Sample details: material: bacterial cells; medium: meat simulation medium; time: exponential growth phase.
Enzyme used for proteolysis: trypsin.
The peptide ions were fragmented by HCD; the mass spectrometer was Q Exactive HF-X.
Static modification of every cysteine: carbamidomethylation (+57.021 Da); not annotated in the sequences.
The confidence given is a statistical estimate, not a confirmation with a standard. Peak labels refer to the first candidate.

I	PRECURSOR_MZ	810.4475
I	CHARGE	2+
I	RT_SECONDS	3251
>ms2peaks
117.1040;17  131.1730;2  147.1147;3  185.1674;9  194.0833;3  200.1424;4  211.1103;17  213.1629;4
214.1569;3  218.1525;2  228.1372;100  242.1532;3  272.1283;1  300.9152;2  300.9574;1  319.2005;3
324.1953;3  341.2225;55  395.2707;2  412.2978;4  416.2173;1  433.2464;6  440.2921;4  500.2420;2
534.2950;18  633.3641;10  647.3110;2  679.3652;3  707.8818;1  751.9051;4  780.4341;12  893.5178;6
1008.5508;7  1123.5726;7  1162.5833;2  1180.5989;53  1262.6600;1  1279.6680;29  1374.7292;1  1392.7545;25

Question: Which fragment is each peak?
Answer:
ion	m/z
y1	147.1147
y2	218.1525
y3	319.2005
y4	433.2464
y5	534.2950
y6	633.3641
y7	780.4341
y8	893.5178
y9	1008.5508
y10	1123.5726
y11	1180.5989
y12	1279.6680
y13	1392.7545
b2	228.1372
b3	341.2225
b4	440.2921
y4-NH3	416.2173
y11-H2O	1162.5833
y14-H2O^2	751.9051
b2-NH3	211.1103
b3-NH3	324.1953
a2	200.1424
a4	412.2978
int. LV-CO	185.1674
int. LV	213.1629
int. QL-CO	214.1569
int. QL	242.1532
int. VGD	272.1283

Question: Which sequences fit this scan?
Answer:
1) VQLVGDDLFVTNTAK (99%)